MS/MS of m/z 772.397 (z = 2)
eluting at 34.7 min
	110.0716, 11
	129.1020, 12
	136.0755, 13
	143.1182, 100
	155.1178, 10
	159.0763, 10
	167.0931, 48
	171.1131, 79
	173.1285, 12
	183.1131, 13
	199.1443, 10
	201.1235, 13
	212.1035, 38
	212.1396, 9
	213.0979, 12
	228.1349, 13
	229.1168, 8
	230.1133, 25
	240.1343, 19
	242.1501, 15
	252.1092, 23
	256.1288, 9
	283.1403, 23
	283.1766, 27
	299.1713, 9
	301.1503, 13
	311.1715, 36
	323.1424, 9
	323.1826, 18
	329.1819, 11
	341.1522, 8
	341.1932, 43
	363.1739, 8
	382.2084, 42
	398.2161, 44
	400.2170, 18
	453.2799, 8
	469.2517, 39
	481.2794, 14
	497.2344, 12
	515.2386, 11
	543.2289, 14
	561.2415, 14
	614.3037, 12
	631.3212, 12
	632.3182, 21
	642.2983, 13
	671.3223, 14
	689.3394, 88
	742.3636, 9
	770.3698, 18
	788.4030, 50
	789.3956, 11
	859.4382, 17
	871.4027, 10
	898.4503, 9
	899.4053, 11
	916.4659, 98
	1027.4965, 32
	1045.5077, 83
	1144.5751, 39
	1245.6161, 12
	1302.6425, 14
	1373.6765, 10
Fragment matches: 341.1932 y2 | 398.2161 y3 | 469.2517 y4 | 632.3182 y5 | 689.3394 y6 | 788.4030 y7 | 859.4382 y8 | 916.4659 y9 | 1045.5077 y10 | 1144.5751 y11 | 1245.6161 y12 | 1302.6425 y13 | 1373.6765 y14 | 171.1131 b2 | 242.1501 b3 | 299.1713 b4 | 400.2170 b5 | 129.1020 y1-H2O | 323.1826 y2-H2O | 1027.4965 y10-H2O | 614.3037 y12-H2O^2 | 382.2084 b5-H2O | 481.2794 b6-H2O | 143.1182 a2 | 159.0763 GT internal | 173.1285 TV-CO internal | 183.1131 TV-H2O internal | 201.1235 TV internal | 212.1035 AGT-H2O internal | 228.1349 VAG internal | 229.1168 VE internal | 230.1133 AGT internal | 252.1092 GH[Carbamidomethyl] internal | 329.1819 VAGT internal | 110.0716 H immonium | 136.0755 Y immonium
Match: AVAGTVEGAVGYAGH[Carbamidomethyl]K
Probability correct: 75%
Observed mass: 1542.779 Da

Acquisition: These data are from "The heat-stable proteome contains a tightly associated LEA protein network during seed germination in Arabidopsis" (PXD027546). The material is from Arabidopsis thaliana. Experimental condition: strain: Col-0; genotype: wild type; extract: heat-stable protein fraction. The enzyme used for digestion was trypsin. The fragmentation method was HCD, and the measurements were made on Q Exactive HF.